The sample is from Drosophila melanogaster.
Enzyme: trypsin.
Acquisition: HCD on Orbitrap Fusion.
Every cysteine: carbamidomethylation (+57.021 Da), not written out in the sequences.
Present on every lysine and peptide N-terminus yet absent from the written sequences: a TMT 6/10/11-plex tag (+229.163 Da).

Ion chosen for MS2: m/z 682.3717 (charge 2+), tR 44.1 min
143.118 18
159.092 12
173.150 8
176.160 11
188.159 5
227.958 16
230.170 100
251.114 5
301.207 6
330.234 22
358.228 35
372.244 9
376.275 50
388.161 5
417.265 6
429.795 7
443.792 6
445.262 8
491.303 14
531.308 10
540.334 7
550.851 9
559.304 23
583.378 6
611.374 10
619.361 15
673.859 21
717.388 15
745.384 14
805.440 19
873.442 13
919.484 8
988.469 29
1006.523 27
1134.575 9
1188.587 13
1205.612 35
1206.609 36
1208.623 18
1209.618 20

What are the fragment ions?
376.275 -> y1; 491.303 -> y2; 619.361 -> y3; 805.440 -> y4; 919.484 -> y5; 1006.523 -> y6; 358.228 -> b1; 445.262 -> b2; 559.304 -> b3; 745.384 -> b4; 873.442 -> b5; 988.469 -> b6; 330.234 -> a1; 417.265 -> a2; 531.308 -> a3; 717.388 -> a4; 673.859 -> parent-NH3++; 388.161 -> internal SNW; 159.092 -> W immonium; 230.170 -> whole tag

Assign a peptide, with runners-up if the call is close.
QSNWQDK, probability 0.99

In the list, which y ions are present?
y1, y2, y3, y4, y5 and y6.

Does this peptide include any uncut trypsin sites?
There are none.

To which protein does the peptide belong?
Mediator of RNA polymerase II transcription subunit 23 (MED23, Q9W1X7), residues 916 to 922.